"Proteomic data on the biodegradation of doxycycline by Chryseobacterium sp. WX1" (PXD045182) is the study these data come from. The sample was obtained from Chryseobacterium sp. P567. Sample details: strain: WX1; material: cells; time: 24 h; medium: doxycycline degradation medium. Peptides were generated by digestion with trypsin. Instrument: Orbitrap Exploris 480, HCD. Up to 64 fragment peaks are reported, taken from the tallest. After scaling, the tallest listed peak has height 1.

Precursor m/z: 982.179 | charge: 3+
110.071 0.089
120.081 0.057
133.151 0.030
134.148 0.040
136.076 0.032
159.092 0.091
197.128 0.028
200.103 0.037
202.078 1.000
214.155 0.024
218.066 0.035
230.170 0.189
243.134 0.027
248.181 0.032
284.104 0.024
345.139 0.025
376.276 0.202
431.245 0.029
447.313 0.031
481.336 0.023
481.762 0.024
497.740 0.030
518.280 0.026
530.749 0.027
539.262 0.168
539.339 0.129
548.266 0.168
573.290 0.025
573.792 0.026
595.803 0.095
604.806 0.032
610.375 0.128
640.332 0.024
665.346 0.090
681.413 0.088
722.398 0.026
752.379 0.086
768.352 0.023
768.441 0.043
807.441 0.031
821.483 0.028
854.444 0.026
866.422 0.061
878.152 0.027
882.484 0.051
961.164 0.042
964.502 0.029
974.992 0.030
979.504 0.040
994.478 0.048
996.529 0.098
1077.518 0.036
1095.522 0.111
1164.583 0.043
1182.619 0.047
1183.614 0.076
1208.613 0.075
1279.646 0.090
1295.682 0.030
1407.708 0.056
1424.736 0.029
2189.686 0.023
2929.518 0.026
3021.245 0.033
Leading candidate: (tmt)-SNSFSNQTLAQIELWNNSAAYK(tmt) (very high, 99%)
Mods: a TMT 6/10/11-plex tag on the N-terminus and a TMT 6/10/11-plex tag on K22
Elemental formula: C125[13C]8H204N32[15N]2O41
Calculated mass: 2943.5132 Da
Share of listed intensity explained: 45%
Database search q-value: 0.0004
Protein: Adenosylhomocysteinase (ahcY, A0AAD1DUZ9)
Position in protein: 364-385
Neutral mass: 2943.515 Da
Peptide ends: one end was not made by the enzyme
Order not fixed by the main ion series: S1-N2
What each peak is: 376.276: y1; 539.339: y2; 610.375: y3; 681.413: y4; 768.441: y5; 882.484: y6; 996.529: y7; 1182.619: y8; 1295.682: y9; 1424.736: y10; 431.245: b2; 518.280: b3; 665.346: b4; 752.379: b5; 866.422: b6; 994.478: b7; 1095.522: b8; 1208.613: b9; 1279.646: b10; 1407.708: b11; 979.504: y7-17; 1077.518: b8-18; 200.103: internal AQ; 243.134: internal IE; 120.081: F immonium; 136.076: Y immonium; 159.092: W immonium; 230.170: tag ion